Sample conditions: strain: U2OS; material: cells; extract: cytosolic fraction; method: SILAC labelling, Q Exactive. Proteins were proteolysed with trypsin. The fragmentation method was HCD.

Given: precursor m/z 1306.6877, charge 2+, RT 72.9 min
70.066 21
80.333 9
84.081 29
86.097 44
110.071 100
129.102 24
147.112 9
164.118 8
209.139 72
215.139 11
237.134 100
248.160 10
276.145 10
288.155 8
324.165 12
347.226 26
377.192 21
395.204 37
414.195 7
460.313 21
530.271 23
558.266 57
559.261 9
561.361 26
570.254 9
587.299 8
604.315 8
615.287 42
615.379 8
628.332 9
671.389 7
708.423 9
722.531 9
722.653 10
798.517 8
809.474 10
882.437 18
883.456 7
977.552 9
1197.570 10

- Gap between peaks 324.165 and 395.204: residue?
  Gap 71.039: alanine (A), residue mass 71.037.

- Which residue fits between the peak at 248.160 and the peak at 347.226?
  That is a gap of 99.066, so it matches valine (V) (residue mass 99.068).

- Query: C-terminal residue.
  K = lysine.

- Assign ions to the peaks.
  y1+ +K = 147.112, y2+ +T = 248.160, y3+ +V = 347.226, y4+ +I = 460.313, y5+ +T = 561.361, y6+ +F = 708.423, y7+ +T = 809.474, y9+ +PA = 977.552, b2+ +HV = 237.134, b3+ +S = 324.165, b4+ +A = 395.204, b5+ +Y = 558.266, b6+ +G = 615.287, b9+ +PGL = 882.437, y1-H2O+ = 129.102, b4-H2O+ = 377.192, a2+ = 209.139, a5+ = 530.271, int TI = 215.139, immonium P = 70.066, immonium K-NH3 = 84.081, immonium L/I = 86.097, immonium H = 110.071

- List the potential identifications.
  HVSAYGPGLSHGMVNKPATFTIVTK
Probability correct: 99%